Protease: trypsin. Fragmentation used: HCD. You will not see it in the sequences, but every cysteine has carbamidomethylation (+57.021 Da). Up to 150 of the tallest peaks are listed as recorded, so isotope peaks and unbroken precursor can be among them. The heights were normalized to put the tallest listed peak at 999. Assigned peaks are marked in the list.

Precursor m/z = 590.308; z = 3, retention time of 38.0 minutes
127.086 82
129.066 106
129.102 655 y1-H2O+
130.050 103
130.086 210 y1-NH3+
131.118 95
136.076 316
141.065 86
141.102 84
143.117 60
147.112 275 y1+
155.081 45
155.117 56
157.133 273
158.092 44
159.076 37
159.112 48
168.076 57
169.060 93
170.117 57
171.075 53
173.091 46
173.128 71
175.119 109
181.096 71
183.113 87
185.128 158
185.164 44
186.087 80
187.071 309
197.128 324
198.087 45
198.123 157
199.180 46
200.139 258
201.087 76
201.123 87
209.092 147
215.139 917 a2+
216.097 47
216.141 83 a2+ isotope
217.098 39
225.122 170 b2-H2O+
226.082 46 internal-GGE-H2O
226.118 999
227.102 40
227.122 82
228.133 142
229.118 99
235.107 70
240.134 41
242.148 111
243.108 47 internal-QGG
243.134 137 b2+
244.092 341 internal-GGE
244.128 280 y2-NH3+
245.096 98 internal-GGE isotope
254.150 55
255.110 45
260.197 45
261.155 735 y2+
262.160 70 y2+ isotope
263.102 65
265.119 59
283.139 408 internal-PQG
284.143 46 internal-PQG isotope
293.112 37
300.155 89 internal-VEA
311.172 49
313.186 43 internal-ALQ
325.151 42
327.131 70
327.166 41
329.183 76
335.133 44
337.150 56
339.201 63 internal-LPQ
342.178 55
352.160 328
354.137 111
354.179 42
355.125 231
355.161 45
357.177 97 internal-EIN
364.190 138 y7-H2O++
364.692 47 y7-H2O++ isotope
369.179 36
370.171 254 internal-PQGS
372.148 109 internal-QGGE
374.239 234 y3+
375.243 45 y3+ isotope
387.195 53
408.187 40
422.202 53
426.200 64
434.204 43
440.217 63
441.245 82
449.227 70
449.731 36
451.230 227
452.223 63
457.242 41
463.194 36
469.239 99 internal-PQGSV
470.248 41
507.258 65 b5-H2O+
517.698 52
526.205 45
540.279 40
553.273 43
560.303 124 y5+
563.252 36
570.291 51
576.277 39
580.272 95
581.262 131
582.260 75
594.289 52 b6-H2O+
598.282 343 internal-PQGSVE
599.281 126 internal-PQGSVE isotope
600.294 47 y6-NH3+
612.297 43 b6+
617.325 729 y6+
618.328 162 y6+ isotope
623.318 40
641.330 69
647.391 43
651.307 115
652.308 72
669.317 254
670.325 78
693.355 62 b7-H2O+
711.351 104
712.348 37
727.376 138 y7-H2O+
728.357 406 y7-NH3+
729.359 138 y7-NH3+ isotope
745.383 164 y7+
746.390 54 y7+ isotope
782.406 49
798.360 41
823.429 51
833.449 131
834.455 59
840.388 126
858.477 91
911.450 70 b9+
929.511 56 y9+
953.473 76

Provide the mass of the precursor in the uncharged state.
The expression (m/z − 1.00728) × 3 evaluates to 1767.902 Da.

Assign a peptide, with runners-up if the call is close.
ELPQGSVEALQGGEINK (confident, 99%)

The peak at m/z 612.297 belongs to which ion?
m/z 612.297 is assigned as b6+, that is, the first 6 residues (ELPQGS), charge 1+.

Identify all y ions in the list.
y1, y2, y3, y5, y6, y7 and y9.